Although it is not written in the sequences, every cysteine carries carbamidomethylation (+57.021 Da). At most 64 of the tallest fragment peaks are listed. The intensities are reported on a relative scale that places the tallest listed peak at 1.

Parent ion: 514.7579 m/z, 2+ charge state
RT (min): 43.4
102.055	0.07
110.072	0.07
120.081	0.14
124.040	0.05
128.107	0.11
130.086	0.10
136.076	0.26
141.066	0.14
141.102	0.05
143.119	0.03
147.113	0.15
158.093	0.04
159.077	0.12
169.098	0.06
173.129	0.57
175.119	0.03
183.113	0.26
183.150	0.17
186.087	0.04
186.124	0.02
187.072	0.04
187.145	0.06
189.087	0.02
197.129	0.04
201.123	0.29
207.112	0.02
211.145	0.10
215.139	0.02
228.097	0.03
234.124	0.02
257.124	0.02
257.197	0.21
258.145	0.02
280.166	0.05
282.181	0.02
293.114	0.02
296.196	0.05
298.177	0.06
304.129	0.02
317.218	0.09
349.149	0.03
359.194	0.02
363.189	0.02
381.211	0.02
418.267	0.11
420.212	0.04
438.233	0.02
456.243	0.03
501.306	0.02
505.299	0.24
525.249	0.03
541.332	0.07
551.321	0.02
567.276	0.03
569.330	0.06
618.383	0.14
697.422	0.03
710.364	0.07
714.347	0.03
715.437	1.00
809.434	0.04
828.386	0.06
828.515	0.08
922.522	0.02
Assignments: imm E 102.055, imm F 120.081, y1-NH3 130.086, y1 147.113, a2 173.129, b2-H2O 183.113, b2 201.123, y2-H2O 258.145, y3 363.189, y4 420.212, y5 567.276, y6 714.347, y7 828.386
Sequences that fit:
* SLNFFGSEK | confident
PTMs: none | Formula: C47H69N11O15 | Calculated monoisotopic mass: 1027.4975 Da | Error: +3.7 ppm | Explained intensity: 30% | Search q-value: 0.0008 | Protein: Ferrous iron transport protein B (feoB, S5ZS37) | Protein positions: 681-689 | Measured neutral mass: 1027.501 Da
Looks chimeric with: VTIPLSTGLK [z=2] - y3 317.218, y4 418.267, y5 505.299, y6 618.383, y7 715.437, y8 828.515

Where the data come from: The sample: organism: Treponema pedis; material: cell pellet. Enzyme: trypsin. The experiment used Q Exactive as its mass spectrometer.